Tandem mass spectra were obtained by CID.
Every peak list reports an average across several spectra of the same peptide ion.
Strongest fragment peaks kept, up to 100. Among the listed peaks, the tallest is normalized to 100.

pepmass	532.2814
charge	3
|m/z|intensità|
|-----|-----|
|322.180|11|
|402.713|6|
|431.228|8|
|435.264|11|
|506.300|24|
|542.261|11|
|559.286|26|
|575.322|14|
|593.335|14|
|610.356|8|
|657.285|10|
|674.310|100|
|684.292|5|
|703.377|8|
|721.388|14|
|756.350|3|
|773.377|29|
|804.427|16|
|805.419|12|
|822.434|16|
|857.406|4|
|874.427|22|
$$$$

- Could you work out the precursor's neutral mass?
  In daltons, 1593.822, from (m/z − 1.00728) × 3.

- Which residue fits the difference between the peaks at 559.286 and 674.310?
  The peaks are 115.024 apart, matching aspartate (D) with residue mass 115.027.

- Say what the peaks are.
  [(431.228, "y3+ +QQR"), (559.286, "y4+ +Q"), (674.310, "y5+ +D"), (773.377, "y6+ +V"), (874.427, "y7+ +T"), (322.180, "b3+ +AHI"), (435.264, "b4+ +L"), (506.300, "b5+ +A"), (593.335, "b6+ +S"), (721.388, "b7+ +Q"), (822.434, "b8+ +T"), (542.261, "y4-NH3+"), (657.285, "y5-NH3+"), (756.350, "y6-NH3+"), (575.322, "b6-H2O+"), (703.377, "b7-H2O+"), (804.427, "b8-H2O+"), (402.713, "b8-H2O++"), (805.419, "b8-H2O+ isotope")]

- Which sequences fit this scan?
    AHILASQTVDQQQR	99%